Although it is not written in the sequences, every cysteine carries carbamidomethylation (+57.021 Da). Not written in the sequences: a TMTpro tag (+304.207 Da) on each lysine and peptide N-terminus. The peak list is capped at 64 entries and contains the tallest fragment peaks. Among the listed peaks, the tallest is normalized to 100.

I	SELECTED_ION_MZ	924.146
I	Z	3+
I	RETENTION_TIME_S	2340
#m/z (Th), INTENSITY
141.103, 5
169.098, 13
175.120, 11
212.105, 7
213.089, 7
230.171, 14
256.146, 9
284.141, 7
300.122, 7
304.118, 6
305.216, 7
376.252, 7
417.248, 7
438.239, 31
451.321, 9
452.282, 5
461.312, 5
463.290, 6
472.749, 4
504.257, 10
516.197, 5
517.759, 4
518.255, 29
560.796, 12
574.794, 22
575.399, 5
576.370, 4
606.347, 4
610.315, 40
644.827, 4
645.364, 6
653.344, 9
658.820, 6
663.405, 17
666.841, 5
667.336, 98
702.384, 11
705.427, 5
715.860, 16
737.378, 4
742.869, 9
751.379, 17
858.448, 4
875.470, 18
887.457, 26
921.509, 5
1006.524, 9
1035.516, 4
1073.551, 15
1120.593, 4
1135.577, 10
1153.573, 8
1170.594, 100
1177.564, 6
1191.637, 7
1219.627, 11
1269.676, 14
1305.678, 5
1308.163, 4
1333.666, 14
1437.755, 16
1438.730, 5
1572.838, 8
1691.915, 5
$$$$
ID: RGNAGDCLANPAVPWGQGVEIER
Confidence: high
Lower-ranked matches: none in contention
Formula: C112[13C]7H189N35[15N]2O37S; Share of listed intensity explained: 74%; Backbone bonds with an ion: 15 of 22; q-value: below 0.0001; Species: Mus musculus; Precursor neutral mass: 2769.416 Da
Peak identities:
* 141.10 = int(PA-CO)
* 169.10 = int(PA)
* 175.12 = y(1)
* 212.11 = int(NP)
* 256.15 = int(PW-CO)
* 284.14 = int(PW)
* 305.22 = whole tag
* 417.25 = y(3)
* 438.24 = b(6)++
* 461.31 = b(1)
* 518.26 = b(7)++
* 574.79 = b(8)++
* 610.32 = b(9)++
* 645.36 = y(5)
* 658.82 = b(10)-NH3++
* 667.34 = b(10)++
* 702.38 = y(6)
* 715.86 = b(11)++
* 742.87 = b(12)-NH3++
* 751.38 = b(12)++
* 858.45 = b(6)-NH3
* 875.47 = b(6)
* 887.46 = y(8)
* 1035.52 = b(7)
* 1073.55 = y(9)
* 1153.57 = y(10)-NH3
* 1170.59 = y(10)
* 1177.56 = b(20)++
* 1219.63 = b(9)
* 1269.68 = y(11)
* 1305.68 = a(10)
* 1333.67 = b(10)
* 1437.76 = y(13)

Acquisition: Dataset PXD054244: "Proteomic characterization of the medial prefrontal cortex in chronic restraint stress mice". In terms of species, the sample is from Mus musculus. Conditions of this sample: material: medial prefrontal cortex. Protein cleavage by trypsin. Mass spectrometer: Orbitrap Fusion Lumos.